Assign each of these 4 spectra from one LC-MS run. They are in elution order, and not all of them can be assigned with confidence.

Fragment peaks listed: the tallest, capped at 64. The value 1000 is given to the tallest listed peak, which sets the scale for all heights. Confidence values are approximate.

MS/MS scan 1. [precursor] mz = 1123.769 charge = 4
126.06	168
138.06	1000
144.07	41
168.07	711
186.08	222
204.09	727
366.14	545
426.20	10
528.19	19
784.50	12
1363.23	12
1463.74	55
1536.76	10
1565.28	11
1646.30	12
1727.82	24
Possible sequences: no peptide assigned

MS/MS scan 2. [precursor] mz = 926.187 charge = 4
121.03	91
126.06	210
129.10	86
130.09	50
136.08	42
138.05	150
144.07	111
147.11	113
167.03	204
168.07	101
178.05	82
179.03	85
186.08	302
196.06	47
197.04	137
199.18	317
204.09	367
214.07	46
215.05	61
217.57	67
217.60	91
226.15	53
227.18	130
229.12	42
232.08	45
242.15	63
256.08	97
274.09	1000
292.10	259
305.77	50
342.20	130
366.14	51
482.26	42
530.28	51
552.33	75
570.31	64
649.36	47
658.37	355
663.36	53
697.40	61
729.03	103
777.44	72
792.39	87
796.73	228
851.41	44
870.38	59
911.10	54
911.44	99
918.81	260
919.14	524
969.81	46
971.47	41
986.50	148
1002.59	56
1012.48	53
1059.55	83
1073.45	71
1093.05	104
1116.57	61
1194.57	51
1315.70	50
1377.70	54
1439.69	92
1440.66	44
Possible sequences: not identified

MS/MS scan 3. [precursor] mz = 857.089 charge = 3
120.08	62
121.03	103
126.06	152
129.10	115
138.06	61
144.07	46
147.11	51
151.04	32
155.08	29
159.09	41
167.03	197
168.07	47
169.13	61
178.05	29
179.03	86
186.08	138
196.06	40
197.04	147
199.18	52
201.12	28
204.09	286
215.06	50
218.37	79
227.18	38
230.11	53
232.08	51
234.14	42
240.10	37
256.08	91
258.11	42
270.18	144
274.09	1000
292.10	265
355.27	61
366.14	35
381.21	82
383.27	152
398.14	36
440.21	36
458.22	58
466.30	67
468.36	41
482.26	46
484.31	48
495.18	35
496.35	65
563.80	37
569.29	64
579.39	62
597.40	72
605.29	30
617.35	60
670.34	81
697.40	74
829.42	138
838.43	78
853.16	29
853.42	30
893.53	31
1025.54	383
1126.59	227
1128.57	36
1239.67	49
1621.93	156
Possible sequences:
1. LGVLITPVPDAQAATR with O-linked sugar of composition HexNAc1Hex1NeuAc2 (+947.323 Da); the site is not settled, 0.90
Fragment annotation:
274.09 oxonium NeuAc-H2O
1025.54 y10
204.09 oxonium HexNAc
292.10 oxonium NeuAc
1126.59 y11
1621.93 Y0
383.27 b4
270.18 b3
829.42 y8
186.08 oxonium HexNAc-H2O
597.40 b6
496.35 b5
579.39 b6-H2O
355.27 a4
138.06 oxonium HexNAc fragment
199.18 internal LI-CO
1239.67 y12
168.07 oxonium HexNAc-2H2O
144.07 oxonium HexNAc fragment
468.36 a5
227.18 internal LI
563.80 y11++
366.14 oxonium HexHexNAc

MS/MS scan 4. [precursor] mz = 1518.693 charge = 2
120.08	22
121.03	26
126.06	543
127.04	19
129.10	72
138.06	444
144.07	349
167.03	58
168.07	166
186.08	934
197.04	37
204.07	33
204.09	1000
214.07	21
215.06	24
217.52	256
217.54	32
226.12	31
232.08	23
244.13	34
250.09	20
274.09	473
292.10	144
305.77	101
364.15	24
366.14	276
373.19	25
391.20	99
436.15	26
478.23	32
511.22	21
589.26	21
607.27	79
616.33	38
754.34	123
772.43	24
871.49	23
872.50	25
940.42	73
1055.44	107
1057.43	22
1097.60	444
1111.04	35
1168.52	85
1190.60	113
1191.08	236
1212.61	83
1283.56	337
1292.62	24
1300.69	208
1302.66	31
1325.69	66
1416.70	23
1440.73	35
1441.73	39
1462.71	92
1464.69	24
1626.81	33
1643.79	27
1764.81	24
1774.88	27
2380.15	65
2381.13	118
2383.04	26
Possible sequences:
1. DKFSEFWDLDPEVRPTSAVAA plus O-linked sugar of composition HexNAc1Hex1NeuAc1 (+656.228 Da), site not determined, 0.90
Fragment annotation:
204.09 oxonium HexNAc
186.08 oxonium HexNAc-H2O
274.09 oxonium NeuAc-H2O
138.06 oxonium HexNAc fragment
1097.60 y11
144.07 oxonium HexNAc fragment
1283.56 b10
366.14 oxonium HexHexNAc
168.07 oxonium HexNAc-2H2O
292.10 oxonium NeuAc
754.34 b6
1055.44 b8
391.20 b3
1168.52 b9
1212.61 y12
607.27 b5
940.42 b7
1325.69 y13
2380.15 Y0
1441.73 y14 iso1
616.33 y7
1440.73 y14
244.13 b2
1626.81 y15
478.23 b4
226.12 b2-H2O
872.50 y9 iso1
373.19 b3-H2O
772.43 y8
1764.81 b14
364.15 internal FSE
871.49 y9
120.08 Imm-F
511.22 internal FSEF
589.26 b5-H2O

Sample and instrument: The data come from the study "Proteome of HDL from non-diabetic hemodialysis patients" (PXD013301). Source species: Homo sapiens. Recorded for this sample: material: HDL from plasma; clinical group: hemodialysis, non-diabetic. Digestion: trypsin. For these measurements the instrument was Q Exactive.